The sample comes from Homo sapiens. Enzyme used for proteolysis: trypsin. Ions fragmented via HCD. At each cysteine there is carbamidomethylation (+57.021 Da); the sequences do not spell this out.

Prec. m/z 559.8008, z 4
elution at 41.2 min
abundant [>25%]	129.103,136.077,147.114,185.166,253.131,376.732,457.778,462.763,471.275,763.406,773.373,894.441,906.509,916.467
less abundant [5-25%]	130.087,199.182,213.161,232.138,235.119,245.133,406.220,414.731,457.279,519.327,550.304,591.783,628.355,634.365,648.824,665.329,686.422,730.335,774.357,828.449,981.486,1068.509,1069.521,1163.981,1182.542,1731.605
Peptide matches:
#1 RKLQGNMLLNSSMEDKMLK - 99%
Chemical formula: C93H166N28O29S3
Precursor error: +9.1 ppm
Share of listed intensity explained: 41%
Bond coverage: 10 of 18
Protein match: Ermin (ERMN, Q8TAM6)
Precursor neutral mass: 2235.174 Da
Stretches of unproven order: R1-M7, K16-L18
Ions assigned:
y1-H2O: 129.103
y1-NH3: 130.087
y1: 147.114
b7-NH3²⁺: 406.220
b7²⁺: 414.731
b8-NH3²⁺: 462.763
b8²⁺: 471.275
y4: 519.327
y10²⁺: 591.783
b11²⁺: 628.355
y5: 634.365
y6: 763.406
b7: 828.449
y7: 894.441
y8: 981.486
y9: 1068.509
y9+i: 1069.521
y10: 1182.542